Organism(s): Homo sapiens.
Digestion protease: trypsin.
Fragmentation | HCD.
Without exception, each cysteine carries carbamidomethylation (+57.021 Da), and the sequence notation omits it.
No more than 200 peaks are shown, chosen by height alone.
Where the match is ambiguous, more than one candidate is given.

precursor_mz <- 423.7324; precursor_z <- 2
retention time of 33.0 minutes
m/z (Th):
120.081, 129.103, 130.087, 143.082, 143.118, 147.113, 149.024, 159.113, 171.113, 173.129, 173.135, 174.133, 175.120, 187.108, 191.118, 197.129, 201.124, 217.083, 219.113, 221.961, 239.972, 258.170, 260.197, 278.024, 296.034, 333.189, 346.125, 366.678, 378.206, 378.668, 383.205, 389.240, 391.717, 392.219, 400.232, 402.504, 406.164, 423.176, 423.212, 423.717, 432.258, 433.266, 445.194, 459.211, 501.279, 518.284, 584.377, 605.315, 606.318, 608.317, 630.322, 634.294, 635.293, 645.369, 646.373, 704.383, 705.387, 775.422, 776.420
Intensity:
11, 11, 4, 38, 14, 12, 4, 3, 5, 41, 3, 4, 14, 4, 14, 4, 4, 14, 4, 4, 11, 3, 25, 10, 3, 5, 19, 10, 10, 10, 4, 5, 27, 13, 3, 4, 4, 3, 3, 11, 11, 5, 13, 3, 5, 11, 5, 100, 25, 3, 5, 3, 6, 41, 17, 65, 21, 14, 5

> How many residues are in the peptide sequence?
A total of 8 residues.

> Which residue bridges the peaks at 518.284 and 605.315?
They sit 87.031 apart, and that matches serine (S) (residue mass 87.032).

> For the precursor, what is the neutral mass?
845.450 Da, where the mass equals 2 times (m/z − 1.00728).

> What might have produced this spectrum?
AAVSEELK
Confidence: very strong

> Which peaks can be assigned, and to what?
129.10 -> y1-H2O+; 130.09 -> y1-NH3+; 143.08 -> b2+; 143.12 -> internal AV-CO; 147.11 -> y1+; 159.11 -> internal VS-CO; 171.11 -> internal AV; 187.11 -> internal VS; 217.08 -> internal SE; 260.20 -> y2+; 346.13 -> internal SEE; 389.24 -> y3+; 445.19 -> internal VSEE; 459.21 -> internal SEEL; 518.28 -> y4+; 605.32 -> y5+; 606.32 -> y5+ iso1; 704.38 -> y6+; 705.39 -> y6+ iso1; 775.42 -> y7+; 776.42 -> y7+ iso1

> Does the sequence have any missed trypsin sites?
Zero.